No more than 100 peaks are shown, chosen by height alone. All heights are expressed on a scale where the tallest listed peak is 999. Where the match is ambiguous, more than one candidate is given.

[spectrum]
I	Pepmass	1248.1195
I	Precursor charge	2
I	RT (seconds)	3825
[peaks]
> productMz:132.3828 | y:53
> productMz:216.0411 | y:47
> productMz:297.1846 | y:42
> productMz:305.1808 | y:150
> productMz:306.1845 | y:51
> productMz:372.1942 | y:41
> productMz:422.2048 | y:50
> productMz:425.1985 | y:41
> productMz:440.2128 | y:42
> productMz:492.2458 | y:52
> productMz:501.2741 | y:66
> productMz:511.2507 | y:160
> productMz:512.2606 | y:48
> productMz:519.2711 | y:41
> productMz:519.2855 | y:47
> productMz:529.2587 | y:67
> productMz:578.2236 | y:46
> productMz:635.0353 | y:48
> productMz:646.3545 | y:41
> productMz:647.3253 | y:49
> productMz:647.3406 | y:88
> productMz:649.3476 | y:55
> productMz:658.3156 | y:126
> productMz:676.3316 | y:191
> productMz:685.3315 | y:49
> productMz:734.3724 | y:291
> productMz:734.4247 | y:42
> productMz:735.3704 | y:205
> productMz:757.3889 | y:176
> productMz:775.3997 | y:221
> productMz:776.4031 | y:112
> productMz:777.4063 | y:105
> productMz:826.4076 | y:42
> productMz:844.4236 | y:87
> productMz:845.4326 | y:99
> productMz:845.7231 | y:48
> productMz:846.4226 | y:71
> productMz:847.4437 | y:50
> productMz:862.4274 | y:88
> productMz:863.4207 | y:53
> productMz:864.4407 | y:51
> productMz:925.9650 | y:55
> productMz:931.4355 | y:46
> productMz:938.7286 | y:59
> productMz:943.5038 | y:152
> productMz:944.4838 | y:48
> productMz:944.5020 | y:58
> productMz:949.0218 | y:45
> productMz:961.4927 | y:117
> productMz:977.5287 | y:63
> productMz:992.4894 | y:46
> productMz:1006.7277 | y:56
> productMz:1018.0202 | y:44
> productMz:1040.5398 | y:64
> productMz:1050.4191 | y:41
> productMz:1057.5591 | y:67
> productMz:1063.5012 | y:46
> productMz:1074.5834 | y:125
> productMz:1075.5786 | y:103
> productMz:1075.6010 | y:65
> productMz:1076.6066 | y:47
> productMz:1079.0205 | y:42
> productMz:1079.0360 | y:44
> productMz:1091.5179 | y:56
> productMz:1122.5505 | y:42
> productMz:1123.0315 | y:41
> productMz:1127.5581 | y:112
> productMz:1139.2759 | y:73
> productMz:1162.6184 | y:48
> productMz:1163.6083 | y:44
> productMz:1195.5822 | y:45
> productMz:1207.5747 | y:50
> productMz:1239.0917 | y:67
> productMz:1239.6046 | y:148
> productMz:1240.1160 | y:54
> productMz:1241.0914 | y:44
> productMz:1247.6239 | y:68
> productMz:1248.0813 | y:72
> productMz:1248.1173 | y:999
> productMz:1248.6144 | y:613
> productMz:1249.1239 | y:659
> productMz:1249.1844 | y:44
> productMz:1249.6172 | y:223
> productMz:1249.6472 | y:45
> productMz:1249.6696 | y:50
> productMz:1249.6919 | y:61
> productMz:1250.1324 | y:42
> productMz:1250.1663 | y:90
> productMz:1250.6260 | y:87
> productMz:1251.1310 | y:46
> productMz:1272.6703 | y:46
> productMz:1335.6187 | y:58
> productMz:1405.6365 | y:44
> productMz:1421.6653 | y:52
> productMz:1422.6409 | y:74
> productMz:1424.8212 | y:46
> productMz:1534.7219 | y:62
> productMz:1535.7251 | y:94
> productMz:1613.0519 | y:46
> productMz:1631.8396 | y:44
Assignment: EIQSAFVSVLSENDELSQDVASK [firm, 99%]
Modified residues: none
Molecular formula: C106H171N27O42
Calculated mass: 2494.2075 Da
Mass error: +6.8 ppm
Share of listed intensity explained: 38%
Bond coverage: 12 of 22
Precursor neutral mass: 2494.224 Da
Order not fixed by the main ion series: E1-A5, S11-N13, D14-E15, D19-V20, A21-K23
Matched peaks: y7 = 734.3724 | b7 = 775.3997 | y7 13C = 735.3704 | b6 = 676.3316 | b7-18 = 757.3889 | b5-18 = 511.2507 | b9-18 = 943.5038 | y3 = 305.1808 | p-17^2 = 1239.6046 | b6-18 = 658.3156 | b10 = 1074.5834 | b9 = 961.4927 | b7 13C = 776.4031 | b7 13C2 = 777.4063 | b10 13C = 1075.5786 | y14 13C = 1535.7251 | y6 = 647.3406 | b8 = 862.4274 | b8-18 = 844.4236 | p-18^2 = 1239.0917 | b5 = 529.2587 | b10-17 = 1057.5591 | y5-18 = 501.2741 | y14 = 1534.7219 | b9-18 13C = 944.5020 | y10 = 1091.5179 | p-17^2 13C = 1240.1160 | y13 = 1421.6653 | y3 13C = 306.1845 | y8 = 847.4437 | b9-17 = 944.4838 | b12-18 = 1272.6703 | b4-18 = 440.2128 | y5 = 519.2711

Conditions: Origin (species): Homo sapiens. Sample conditions: strain: FreeStyle 293-F; material: cells; treatment: biotinylated GCGR agonist; dose: 1 µM; time: 10 min. Proteolysis was carried out with trypsin.